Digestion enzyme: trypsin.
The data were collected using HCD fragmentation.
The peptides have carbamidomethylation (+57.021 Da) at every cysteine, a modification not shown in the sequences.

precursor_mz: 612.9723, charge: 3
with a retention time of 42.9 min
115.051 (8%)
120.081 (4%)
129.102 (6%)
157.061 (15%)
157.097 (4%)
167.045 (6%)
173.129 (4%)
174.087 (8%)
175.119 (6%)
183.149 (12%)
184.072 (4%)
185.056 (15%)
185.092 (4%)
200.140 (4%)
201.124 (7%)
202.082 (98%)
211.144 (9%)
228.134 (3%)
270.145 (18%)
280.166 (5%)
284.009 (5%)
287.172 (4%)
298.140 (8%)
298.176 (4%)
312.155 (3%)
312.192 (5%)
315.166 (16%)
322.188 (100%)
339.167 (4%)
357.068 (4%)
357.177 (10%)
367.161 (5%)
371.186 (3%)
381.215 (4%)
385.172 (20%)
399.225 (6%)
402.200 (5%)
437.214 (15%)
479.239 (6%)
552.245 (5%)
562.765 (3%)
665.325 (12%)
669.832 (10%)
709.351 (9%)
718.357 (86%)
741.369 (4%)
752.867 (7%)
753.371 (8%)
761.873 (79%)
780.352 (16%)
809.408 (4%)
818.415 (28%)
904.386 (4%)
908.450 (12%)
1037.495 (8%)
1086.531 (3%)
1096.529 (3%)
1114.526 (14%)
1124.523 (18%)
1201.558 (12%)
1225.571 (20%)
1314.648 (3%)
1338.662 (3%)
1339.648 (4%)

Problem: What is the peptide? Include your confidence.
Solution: SNISPLTSEKDLDDFR, probability 99%

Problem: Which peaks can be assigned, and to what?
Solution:
- 120.081: F immonium
- 157.097: int(SP-CO)
- 173.129: int(IS-CO)
- 174.087: a2
- 175.119: y1
- 183.149: int(PL-CO)
- 184.072: b2-H2O
- 185.056: b2-NH3
- 185.092: int(SP)
- 200.140: int(NI-CO)
- 201.124: int(IS)
- 202.082: b2
- 211.144: int(PL)
- 228.134: int(NI)
- 280.166: int(ISP-H2O)
- 287.172: a3
- 298.140: b3-NH3
- 298.176: int(ISP)
- 312.192: int(PLT)
- 315.166: b3
- 322.188: y2
- 385.172: b4-NH3
- 399.225: int(SPLT)
- 402.200: b4
- 437.214: y3
- 552.245: y4
- 562.765: y9(2+)
- 665.325: y5
- 669.832: y11(2+)
- 709.351: y12-H2O(2+)
- 718.357: y12(2+)
- 752.867: y13-H2O(2+)
- 753.371: y13-H2O(2+) 13C
- 761.873: y13(2+)
- 780.352: y6
- 809.408: y14-H2O(2+)
- 818.415: y14(2+)
- 908.450: y7
- 1037.495: y8
- 1124.523: y9
- 1225.571: y10
- 1338.662: y11

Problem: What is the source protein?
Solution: PR domain zinc finger protein 1 (PRDM1, O75626), residues 269 to 284.

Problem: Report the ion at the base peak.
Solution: For m/z 322.188, the assignment is y2: the last 2 residues (FR), charge 1+.

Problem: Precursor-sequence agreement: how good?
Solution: The m/z calculates to 612.9707, so the error is +2.7 ppm.

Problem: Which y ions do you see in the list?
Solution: y1, y2, y3, y4, y5, y6, y7, y8, y9, y10, y11, y12, y13 and y14.